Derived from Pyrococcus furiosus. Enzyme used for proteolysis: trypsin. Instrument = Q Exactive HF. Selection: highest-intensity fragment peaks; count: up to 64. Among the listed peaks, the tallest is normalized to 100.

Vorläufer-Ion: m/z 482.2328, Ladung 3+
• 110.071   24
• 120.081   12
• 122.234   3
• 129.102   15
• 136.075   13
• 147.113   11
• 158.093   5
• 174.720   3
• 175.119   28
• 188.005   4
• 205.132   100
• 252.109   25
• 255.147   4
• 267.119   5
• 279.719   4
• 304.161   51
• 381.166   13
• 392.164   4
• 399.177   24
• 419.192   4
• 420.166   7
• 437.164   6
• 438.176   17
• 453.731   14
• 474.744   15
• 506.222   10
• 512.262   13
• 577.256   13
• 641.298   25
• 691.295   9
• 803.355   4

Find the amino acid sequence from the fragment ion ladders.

Converting the precursor at m/z 482.2328 (3+) to neutral mass gives 1443.677 Da.

y series | from C-terminus | start H2O + H+ (19.018):
y1 175.119: +156.101 = R
y2 304.161: +129.042 = E
y3 419.192: +115.031 = D
y4 506.222: +87.030 = S
y5 577.256: +71.034 = A
y6 691.295: +114.039 = N
Whole peptide (MH+) minus the last y ion: 753.39 = residues left unassigned

Stepping through the b ions from the N-terminus, beginning from a proton (1.007):
b2 252.109: +251.102 = possibly H + N (order not shown)
b3 399.177: +147.068 = F
b4 512.262: +113.085 = L/I
b5 641.298: +129.036 = E

Across the two ladders, b 641.298 to the complement of y 691.295: 113.10 = L/I

So far the sequence reads (251.102 Da)FLELNASDER, with masses in place of the unread parts. L stands for leucine or isoleucine, which have the same mass.

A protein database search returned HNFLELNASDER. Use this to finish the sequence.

- HN: calculated 251.102, observed 251.102
Calculated mass 1443.674 Da; observed 1443.677 Da.

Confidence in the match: almost certain, 99%
Matched peaks: 175.119 y1 +R | 304.161 y2 +E | 419.192 y3 +D | 506.222 y4 +S | 577.256 y5 +A | 691.295 y6 +N | 252.109 b2 +HN | 399.177 b3 +F | 512.262 b4 +L | 641.298 b5 +E | 158.093 y1-NH3 | 381.166 b3-H2O | 110.071 imm H | 120.081 imm F